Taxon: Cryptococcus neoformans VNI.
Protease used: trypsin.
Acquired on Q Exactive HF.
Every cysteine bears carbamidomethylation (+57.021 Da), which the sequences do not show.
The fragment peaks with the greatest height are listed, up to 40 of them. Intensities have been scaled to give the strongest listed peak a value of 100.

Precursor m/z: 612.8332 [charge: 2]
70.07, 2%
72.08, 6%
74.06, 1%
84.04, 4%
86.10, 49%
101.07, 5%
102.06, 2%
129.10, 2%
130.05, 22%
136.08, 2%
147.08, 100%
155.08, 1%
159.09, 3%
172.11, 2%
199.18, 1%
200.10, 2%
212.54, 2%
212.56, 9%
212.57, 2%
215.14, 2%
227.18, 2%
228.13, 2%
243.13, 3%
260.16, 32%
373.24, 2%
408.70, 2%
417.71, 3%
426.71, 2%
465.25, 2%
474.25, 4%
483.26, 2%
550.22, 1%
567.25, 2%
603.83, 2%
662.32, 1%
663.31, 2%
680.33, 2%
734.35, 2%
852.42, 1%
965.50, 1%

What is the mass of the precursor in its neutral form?
The value is 1223.652 Da, the product of (m/z − 1.00728) and 2.

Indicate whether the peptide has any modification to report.
No modification to report.

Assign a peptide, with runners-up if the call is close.
QATEHIATLLQ (confident, 99%)

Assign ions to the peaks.
* 147.08 = y1
* 260.16 = y2
* 373.24 = y3
* 200.10 = b2
* 567.25 = b5
* 680.33 = b6
* 852.42 = b8
* 426.71 = b8(2+)
* 965.50 = b9
* 483.26 = b9(2+)
* 130.05 = y1-17
* 243.13 = y2-17
* 550.22 = b5-17
* 662.32 = b6-18
* 663.31 = b6-17
* 734.35 = b7-17
* 417.71 = b8-18(2+)
* 474.25 = b9-18(2+)
* 101.07 = a1
* 172.11 = a2
* 603.83 = prec-18(2+)
* 199.18 = internal LL-28
* 215.14 = internal TL
* 227.18 = internal LL
* 74.06 = immonium T
* 84.04 = immonium E-18
* 86.10 = immonium L/I
* 102.06 = immonium E

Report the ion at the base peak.
m/z 147.08: y1, the last residue (Q), charge 1+.